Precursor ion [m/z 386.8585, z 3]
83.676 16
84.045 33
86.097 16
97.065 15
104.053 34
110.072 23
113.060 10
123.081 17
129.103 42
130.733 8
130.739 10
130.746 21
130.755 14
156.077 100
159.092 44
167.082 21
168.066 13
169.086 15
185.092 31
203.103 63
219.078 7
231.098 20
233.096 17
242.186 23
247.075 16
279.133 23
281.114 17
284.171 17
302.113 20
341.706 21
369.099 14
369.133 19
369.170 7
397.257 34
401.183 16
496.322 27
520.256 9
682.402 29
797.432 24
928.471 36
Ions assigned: 156.077 is y1 | 284.171 is y2 | 397.257 is y3 | 496.322 is y4 | 682.402 is y5 | 341.706 is y5²⁺ | 797.432 is y6 | 928.471 is y7 | 231.098 is b2 | 520.256 is y8-H2O²⁺ | 203.103 is a2 | 219.078 is int MD-CO | 242.186 is int LK | 247.075 is int MD | 302.113 is int DW | 401.183 is int DWV | 84.045 is imm E-H2O | 86.097 is imm L/I | 104.053 is imm M | 110.072 is imm H | 159.092 is imm W
Assignment: TEMDWVLKH
Probability correct: 99%
Molecular formula: C52H79N13O15S | Share of listed intensity explained: 65% | Cleavages seen: 7 of 8 | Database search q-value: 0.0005 | Protein match: Heterogeneous nuclear ribonucleoprotein F (HNRNPF, P52597) | Residues: 91-99 | Observed mass: 1157.554 Da | Stretches of unproven order: T1-E2

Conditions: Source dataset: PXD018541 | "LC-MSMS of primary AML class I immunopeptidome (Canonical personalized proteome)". Origin (species): Homo sapiens. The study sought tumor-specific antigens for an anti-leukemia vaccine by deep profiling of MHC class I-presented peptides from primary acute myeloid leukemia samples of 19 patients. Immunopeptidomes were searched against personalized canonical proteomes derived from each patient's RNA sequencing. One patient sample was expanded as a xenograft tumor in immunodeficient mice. Measurement was carried out with no protease digestion. The mass spectrometer was Q Exactive HF.